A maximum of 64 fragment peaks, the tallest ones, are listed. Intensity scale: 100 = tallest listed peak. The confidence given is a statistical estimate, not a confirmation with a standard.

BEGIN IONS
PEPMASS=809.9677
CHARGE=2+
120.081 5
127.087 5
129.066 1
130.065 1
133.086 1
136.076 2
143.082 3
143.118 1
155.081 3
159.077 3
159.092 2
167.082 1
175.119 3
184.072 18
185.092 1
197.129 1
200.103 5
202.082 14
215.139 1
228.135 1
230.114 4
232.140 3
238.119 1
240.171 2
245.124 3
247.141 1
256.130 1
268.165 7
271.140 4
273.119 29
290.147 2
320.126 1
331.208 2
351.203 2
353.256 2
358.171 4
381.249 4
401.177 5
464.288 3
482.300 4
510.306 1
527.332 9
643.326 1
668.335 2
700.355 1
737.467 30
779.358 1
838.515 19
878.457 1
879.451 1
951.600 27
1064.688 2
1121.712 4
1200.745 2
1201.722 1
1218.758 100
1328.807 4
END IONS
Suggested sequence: (carb)-SAAQPGILTPIPVVGR 0.90
Mods: carbamylation on the N-terminus; Theoretical neutral mass: 1617.9202 Da; Precursor error: +0.4 ppm; Backbone bonds with an ion: 12 of 15; Precursor neutral mass: 1617.921 Da
Peak labels: 175.119 is y1 +R; 232.140 is y2 +G; 331.208 is y3 +V; 527.332 is y5 +PV; 737.467 is y7 +PI; 838.515 is y8 +T; 951.600 is y9 +L; 1064.688 is y10 +I; 1121.712 is y11 +G; 1218.758 is y12 +P; 202.082 is b2 +(carb)-SA; 273.119 is b3 +A; 401.177 is b4 +Q; 668.335 is b7 +PGI; 510.306 is y5-17; 1200.745 is y12-18; 1201.722 is y12-17; 1328.807 is y13-18; 184.072 is b2-18; 245.124 is a3; 127.087 is int PG-28; 143.082 is int AA; 155.081 is int PG; 197.129 is int PV; 200.103 is int AQ; 215.139 is int LT; 268.165 is int PGI; 271.140 is int AAQ; 381.249 is int PGIL; 482.300 is int PGILT

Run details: The biological source of the sample is Pseudomonas aeruginosa BWHPSA046. Recorded for this sample: strain: PAO1; material: total cell lysate; extract: streptavidin enrichment of desthiobiotin-clicked proteins. Protease: trypsin. Mass spectrometer used: Q Exactive Plus. Fragment m/z values are singly charged equivalents where a charge could be assigned, and as recorded otherwise.